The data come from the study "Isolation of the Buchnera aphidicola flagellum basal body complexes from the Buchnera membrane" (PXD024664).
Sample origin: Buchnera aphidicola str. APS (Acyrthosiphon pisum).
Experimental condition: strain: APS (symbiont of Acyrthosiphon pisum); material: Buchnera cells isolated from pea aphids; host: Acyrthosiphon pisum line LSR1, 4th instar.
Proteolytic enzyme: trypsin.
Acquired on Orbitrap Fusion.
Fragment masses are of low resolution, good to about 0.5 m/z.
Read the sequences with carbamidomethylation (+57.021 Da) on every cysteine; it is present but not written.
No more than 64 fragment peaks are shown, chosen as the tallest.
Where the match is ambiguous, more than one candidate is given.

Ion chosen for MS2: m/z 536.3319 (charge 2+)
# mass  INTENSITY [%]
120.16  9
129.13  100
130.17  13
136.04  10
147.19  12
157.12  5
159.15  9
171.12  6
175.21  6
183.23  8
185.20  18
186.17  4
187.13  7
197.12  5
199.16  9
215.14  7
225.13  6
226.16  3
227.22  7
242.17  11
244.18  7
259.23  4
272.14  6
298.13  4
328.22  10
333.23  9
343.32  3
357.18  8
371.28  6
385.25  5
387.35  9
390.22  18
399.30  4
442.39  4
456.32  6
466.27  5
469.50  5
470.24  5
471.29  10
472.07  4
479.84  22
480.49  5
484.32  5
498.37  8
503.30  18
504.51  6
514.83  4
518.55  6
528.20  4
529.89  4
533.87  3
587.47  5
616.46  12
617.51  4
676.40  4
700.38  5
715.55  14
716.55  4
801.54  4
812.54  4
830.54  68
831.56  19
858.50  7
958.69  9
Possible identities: {"LKDVILGWK": "99%"}
Elemental formula: C52H86N12O12 | Calculated mass: 1070.6488 Da | Residues whose order the peaks leave open: none
Peaks accounted for: y1-H2O (129.13) | y1 (147.19) | W immonium (159.15) | b2-NH3 (225.13) | b2 (242.17) | y2 (333.23) | b3 (357.18) | y3 (390.22) | b4 (456.32) | y8 2+ (479.84) | y4 (503.30) | y5 (616.46) | y5 13C (617.51) | y6 (715.55) | y6 13C (716.55) | y7-H2O (812.54) | y7 (830.54) | y7 13C (831.56) | y8 (958.69)